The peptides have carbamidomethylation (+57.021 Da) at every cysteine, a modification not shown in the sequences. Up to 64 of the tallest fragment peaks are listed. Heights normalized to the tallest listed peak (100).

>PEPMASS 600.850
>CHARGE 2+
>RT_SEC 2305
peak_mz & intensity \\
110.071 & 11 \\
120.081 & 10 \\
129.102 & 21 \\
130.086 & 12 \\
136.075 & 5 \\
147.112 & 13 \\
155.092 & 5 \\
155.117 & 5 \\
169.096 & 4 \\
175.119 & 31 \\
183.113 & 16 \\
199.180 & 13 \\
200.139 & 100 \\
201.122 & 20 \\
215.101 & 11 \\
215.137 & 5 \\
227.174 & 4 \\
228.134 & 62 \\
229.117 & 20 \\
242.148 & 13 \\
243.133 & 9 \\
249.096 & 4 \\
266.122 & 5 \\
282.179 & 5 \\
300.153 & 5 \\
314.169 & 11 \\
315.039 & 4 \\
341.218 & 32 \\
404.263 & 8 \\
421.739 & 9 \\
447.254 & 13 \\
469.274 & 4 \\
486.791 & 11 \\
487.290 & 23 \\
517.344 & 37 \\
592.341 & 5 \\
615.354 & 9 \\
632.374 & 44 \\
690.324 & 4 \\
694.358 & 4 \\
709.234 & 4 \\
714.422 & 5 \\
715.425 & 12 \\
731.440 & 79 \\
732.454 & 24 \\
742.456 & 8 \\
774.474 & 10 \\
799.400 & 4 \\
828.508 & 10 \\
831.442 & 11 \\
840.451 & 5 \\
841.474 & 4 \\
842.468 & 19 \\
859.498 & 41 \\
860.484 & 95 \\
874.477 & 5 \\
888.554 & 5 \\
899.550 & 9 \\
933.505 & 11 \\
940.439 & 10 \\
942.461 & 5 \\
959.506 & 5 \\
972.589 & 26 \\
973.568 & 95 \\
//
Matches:
* NLLQ[+0.9840]VDLTKR (0.99)
PTMs: deamidation on Q4; Elemental formula: C52H93N15O17; Calculated monoisotopic mass: 1199.6874 Da; Intensity explained: 64%; Bond coverage: 7 of 9; Precursor neutral mass: 1199.685 Da; Order taken from the database: N1-L2, T8-K9
Ions assigned:
- 175.119: y1
- 199.180: int LL-CO
- 200.139: a2
- 201.122: int Q[+0.9840]V-CO
- 215.101: int VD
- 215.137: int LT
- 227.174: int LL
- 228.134: b2
- 229.117: int Q[+0.9840]V
- 243.133: int LQ[+0.9840]
- 341.218: b3
- 404.263: y3
- 421.739: y7-H2O++
- 487.290: y8++
- 517.344: y4
- 592.341: prec-NH3++
- 632.374: y5
- 714.422: y6-NH3
- 731.440: y6
- 842.468: y7-H2O
- 860.484: y7
- 973.568: y8

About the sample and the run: The material is from Homo sapiens. Cleavage enzyme: trypsin. Fragmentation | HCD.